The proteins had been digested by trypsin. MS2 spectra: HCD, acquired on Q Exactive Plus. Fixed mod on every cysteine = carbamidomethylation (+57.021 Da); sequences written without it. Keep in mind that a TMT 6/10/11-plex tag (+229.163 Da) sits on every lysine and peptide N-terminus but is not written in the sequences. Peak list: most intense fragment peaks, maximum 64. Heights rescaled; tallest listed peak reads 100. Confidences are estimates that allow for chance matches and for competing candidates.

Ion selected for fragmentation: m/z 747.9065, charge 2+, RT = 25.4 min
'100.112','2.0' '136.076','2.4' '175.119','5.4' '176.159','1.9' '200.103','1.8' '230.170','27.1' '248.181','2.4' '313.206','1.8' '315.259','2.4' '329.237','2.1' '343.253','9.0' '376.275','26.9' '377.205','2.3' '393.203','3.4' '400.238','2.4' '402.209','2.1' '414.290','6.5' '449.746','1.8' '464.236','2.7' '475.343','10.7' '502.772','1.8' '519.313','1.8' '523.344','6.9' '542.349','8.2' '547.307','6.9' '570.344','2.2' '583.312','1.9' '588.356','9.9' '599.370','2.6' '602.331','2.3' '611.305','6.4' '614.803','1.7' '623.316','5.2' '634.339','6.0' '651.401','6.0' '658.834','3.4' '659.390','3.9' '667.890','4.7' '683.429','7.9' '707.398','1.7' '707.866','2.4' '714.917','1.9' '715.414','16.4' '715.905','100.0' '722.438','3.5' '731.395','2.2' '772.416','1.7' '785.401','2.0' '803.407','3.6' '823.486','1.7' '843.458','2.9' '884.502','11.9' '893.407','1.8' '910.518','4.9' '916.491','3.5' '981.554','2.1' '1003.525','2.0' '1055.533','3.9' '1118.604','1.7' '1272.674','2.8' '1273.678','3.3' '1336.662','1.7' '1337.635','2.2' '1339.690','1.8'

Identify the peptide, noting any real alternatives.
M(ox)SFPQAPDK
ID confidence: 99%

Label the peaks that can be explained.
whole tag (230.170); y1 (376.275); b1 (377.205); b2-CH4SO (400.238); b2 (464.236); b3-CH4SO (547.307); y3-H2O (570.344); a3 (583.312); y3 (588.356); b3 (611.305); y4 (659.390); precursor-CH4SO^2+ (715.905); b5-CH4SO (772.416); b6-CH4SO (843.458); y6 (884.502); b8-CH4SO (1055.533); y8 (1118.604)

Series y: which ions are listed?
y1, y3, y4, y6 and y8.

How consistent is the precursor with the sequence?
The error is +2.0 ppm, given a calculated m/z of 747.9050.

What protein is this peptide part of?
DUF362 domain-containing protein (E8L03_17335, A0ABX6NIU5), residues 80 to 88 (other genes whose proteins hold it: 1).